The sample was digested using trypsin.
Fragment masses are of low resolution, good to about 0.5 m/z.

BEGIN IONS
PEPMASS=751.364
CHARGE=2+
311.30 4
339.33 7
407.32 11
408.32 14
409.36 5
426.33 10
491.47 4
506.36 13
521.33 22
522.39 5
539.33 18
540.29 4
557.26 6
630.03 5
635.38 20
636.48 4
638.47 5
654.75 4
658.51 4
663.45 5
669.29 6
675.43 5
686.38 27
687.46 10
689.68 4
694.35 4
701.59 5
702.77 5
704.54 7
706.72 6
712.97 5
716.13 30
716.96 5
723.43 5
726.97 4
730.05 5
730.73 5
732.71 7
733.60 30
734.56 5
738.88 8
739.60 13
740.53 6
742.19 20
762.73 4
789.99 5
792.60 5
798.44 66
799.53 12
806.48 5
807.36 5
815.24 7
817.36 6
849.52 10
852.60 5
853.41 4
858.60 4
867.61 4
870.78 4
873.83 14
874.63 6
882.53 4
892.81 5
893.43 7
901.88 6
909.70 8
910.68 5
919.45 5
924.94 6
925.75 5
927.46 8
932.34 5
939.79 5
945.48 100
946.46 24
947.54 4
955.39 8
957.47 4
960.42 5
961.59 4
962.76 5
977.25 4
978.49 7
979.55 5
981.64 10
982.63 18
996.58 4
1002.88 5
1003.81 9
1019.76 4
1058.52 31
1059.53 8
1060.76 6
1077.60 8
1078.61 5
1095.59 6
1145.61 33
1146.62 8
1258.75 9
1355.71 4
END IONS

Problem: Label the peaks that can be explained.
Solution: 945.48 is y7; 798.44 is y6; 1145.61 is y9; 1058.52 is y8; 686.38 is b6-H2O; 946.46 is y7 isotope; 635.38 is y5; 742.19 is precursor-H2O^2+; 539.33 is b5-H2O; 506.36 is y4; 799.53 is y6 isotope; 407.32 is y3; 849.52 is b7-H2O; 687.46 is b6-H2O isotope; 426.33 is b4-H2O; 1258.75 is y10; 1059.53 is y8 isotope; 1077.60 is b9-H2O; 927.46 is y7-H2O; 1146.62 is y9 isotope; 704.54 is b6; 978.49 is b8-H2O; 339.33 is b3-H2O; 1095.59 is b9; 557.26 is b5; 996.58 is b8; 636.48 is y5 isotope; 867.61 is b7

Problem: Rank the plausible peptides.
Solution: ENLSLFYEVMEK - 99%

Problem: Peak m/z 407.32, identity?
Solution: m/z 407.32 is due to y3, that is, the last 3 residues (MEK), charge 1+.